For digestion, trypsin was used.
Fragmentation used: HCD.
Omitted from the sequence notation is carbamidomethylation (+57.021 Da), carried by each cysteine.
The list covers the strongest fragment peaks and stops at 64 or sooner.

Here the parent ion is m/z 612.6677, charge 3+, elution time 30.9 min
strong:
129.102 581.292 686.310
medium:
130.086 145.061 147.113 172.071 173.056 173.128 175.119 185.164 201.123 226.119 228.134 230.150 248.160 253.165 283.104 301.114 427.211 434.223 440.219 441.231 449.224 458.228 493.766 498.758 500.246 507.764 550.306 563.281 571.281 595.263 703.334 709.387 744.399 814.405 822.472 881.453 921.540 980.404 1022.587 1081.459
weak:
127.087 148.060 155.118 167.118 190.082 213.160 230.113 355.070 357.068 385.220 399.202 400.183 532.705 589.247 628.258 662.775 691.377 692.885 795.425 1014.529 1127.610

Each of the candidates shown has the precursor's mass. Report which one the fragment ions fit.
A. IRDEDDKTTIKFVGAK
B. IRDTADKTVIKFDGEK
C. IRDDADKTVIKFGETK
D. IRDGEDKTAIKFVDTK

Answer: C, IRDDADKTVIKFGETK. b and y ions matched to peaks: 2 for A, 3 for B, 17 for C and 9 for D.

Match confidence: high
Annotation: 127.087 -> b2-NH3++; 129.102 -> y1-H2O; 130.086 -> y1-NH3; 147.113 -> y1; 173.128 -> internal TV-CO; 185.164 -> internal VI-CO; 201.123 -> internal TV; 213.160 -> internal VI; 230.150 -> y2-H2O; 248.160 -> y2; 253.165 -> b2-NH3; 385.220 -> b3; 434.223 -> y4; 449.224 -> b8-H2O++; 458.228 -> b8++; 498.758 -> b9-H2O++; 500.246 -> b4; 507.764 -> b9++; 563.281 -> y5-H2O; 571.281 -> b5; 581.292 -> y5; 686.310 -> b6; 691.377 -> y6-H2O; 692.885 -> b12-H2O++; 709.387 -> y6; 814.405 -> b7; 822.472 -> y7; 921.540 -> y8; 1014.529 -> b9; 1022.587 -> y9; 1127.610 -> b10